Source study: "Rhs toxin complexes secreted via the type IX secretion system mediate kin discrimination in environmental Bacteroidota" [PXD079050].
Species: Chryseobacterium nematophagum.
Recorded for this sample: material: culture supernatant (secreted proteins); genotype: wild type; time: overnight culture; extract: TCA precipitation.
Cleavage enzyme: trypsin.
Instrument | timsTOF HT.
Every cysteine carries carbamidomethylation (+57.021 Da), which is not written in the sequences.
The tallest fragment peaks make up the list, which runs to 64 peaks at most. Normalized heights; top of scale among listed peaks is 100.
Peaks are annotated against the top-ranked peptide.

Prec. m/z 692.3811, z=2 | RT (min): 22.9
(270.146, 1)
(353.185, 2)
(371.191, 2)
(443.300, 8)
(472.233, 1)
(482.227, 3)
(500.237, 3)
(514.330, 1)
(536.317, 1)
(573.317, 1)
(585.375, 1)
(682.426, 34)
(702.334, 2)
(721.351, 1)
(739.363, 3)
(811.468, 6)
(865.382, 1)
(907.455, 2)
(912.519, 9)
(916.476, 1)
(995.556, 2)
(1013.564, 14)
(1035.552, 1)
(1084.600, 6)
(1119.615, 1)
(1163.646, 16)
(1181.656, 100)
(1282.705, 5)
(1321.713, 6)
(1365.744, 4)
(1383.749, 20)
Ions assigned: {"443.300": "y4", "514.330": "y5 +A", "585.375": "y6 +A", "682.426": "y7 +P", "811.468": "y8 +E", "912.519": "y9 +T", "1013.564": "y10 +T", "1084.600": "y11 +A", "1181.656": "y12 +P", "1282.705": "y13 +T", "371.191": "b4", "702.334": "b7 +TTE", "995.556": "y10-H2O", "1163.646": "y12-H2O", "353.185": "b4-H2O", "1383.749": "precursor", "270.146": "int(TPA)", "500.237": "int(PATTE)", "536.317": "int(PAAPAK)"}
Peptide call: TTPATTEPAAPAKK, 99%
Elemental formula: C60H102N16O21
Theoretical neutral mass: 1382.7405 Da
Precursor mass error: +5.1 ppm
Backbone bonds with an ion: 10 of 13
Protein: DUF1573 domain-containing protein (D1632_06425, A0A3M7LBB2)
Position in protein: 128-141
Precursor neutral mass: 1382.748 Da